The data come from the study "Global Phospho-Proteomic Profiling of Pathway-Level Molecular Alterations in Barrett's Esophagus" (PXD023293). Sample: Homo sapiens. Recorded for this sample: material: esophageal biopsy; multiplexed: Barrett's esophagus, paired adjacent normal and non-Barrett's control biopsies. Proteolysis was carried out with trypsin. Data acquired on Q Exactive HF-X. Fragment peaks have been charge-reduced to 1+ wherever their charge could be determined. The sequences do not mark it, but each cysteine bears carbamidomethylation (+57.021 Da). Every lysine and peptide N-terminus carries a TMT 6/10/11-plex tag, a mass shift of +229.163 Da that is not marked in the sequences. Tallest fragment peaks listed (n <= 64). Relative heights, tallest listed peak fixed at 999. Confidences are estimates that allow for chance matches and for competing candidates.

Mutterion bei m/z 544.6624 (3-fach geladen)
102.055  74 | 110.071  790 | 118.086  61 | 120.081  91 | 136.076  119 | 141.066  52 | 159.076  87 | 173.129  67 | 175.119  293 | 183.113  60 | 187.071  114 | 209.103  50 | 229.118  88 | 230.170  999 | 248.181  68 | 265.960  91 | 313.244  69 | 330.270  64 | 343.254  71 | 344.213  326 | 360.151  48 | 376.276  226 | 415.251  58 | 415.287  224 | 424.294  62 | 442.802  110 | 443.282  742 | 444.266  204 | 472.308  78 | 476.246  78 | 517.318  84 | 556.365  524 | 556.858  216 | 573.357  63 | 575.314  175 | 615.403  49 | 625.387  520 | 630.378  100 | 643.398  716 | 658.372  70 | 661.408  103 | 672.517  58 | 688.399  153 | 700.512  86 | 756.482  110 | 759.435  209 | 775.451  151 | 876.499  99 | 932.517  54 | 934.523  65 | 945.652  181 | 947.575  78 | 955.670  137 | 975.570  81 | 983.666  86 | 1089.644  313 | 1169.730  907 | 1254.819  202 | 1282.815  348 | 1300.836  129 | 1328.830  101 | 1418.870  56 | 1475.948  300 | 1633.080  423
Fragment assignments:
102.055 Imm-E
118.086 y1
229.118 y2-H2O
230.170 intact tag
344.213 b1
415.287 a2
443.282 b2
556.365 b3
573.357 int(TNK)
615.403 a4
625.387 b4-H2O
630.378 int(TNKG)
643.398 b4
658.372 int(NKGE)
661.408 y4
756.482 b5
775.451 y5
876.499 y6
1300.836 a8
1328.830 b8
Assignment: NVLSLTNKGEV
Posterior probability: 0.99
Formula: C66[13C]8H128N16[15N]2O22
Theoretical neutral mass: 1630.9660 Da
Mass error: -0.4 ppm
Matched intensity: 42%
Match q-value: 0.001
Protein: Integrin beta-1 (ITGB1, P05556)
Protein positions: 221-231
Organism: Homo sapiens
Measured neutral mass: 1630.965 Da
Order not shown by the fragments: G9-E10